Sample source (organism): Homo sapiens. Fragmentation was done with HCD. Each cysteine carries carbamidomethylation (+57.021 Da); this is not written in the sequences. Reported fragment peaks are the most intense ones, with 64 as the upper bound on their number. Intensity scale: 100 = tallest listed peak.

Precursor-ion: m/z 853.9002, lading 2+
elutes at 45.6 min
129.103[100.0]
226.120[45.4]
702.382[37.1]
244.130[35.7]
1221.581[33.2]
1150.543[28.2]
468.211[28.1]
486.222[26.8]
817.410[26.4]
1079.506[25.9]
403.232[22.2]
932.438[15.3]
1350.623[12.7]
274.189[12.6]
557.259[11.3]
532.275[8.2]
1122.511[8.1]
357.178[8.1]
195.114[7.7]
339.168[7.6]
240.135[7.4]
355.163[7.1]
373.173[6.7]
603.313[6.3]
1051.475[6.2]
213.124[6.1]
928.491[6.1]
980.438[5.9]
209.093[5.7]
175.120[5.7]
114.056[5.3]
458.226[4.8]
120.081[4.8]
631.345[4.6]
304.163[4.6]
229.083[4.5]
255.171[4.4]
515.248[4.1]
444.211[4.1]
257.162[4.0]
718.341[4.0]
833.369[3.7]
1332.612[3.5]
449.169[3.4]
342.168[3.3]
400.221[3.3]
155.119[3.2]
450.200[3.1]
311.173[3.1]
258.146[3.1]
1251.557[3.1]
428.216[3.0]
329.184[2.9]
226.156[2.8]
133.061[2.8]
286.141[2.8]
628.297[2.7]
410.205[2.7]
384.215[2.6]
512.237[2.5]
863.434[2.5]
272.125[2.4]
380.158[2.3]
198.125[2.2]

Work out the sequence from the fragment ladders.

Converting the precursor at m/z 853.9002 (2+) to neutral mass gives 1705.786 Da.

Here is the y series, read from the C-terminus and starting from water plus a proton (19.018):
y2 274.189: +255.171 = a gap consistent with R + V
y3 403.232: +129.043 = E
y4 532.275: +129.043 = E
y5 631.345: +99.070 = V
y6 702.382: +71.037 = A
y7 817.410: +115.028 = D
y8 932.438: +115.028 = D
y9 1079.506: +147.068 = F
y10 1150.543: +71.037 = A
y11 1221.581: +71.038 = A
y12 1350.623: +129.042 = E
What remains between the final y ion and the whole peptide (MH+)? 356.17 = unidentified residues

Starting from a proton (1.007), the b series reads from the N-terminus:
b1 114.056: +113.049 = A with the terminal +42.01
b2 229.083: +115.027 = D
b3 357.178: +128.095 = K
b4 486.222: +129.044 = E
b5 557.259: +71.037 = A
b6 628.297: +71.038 = A

Partial sequence: (ac)-ADKEAAFDDAVEE[gap 255.171].

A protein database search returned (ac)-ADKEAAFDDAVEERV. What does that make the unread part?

- RV: calculated 255.170, observed 255.171
Whole peptide: calculated 1705.780 Da, measured 1705.786.

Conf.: near certain
Identified fragments: 114.056 -> b1; 120.081 -> imm F; 229.083 -> b2; 240.135 -> internal-KE-H2O; 244.130 -> internal-DK; 257.162 -> y2-NH3; 258.146 -> internal-KE; 272.125 -> internal-EAA; 274.189 -> y2; 286.141 -> internal-DAV; 329.184 -> a3; 339.168 -> b3-H2O; 355.163 -> internal-DKE-H2O; 357.178 -> b3; 373.173 -> internal-DKE; 400.221 -> internal-KEAA; 403.232 -> y3; 444.211 -> internal-DKEA; 449.169 -> internal-AFDD; 458.226 -> a4; 468.211 -> b4-H2O; 486.222 -> b4; 515.248 -> y4-NH3; 532.275 -> y4; 557.259 -> b5; 628.297 -> b6; 631.345 -> y5; 702.382 -> y6; 817.410 -> y7; 932.438 -> y8; 1079.506 -> y9; 1150.543 -> y10; 1221.581 -> y11; 1332.612 -> y12-H2O; 1350.623 -> y12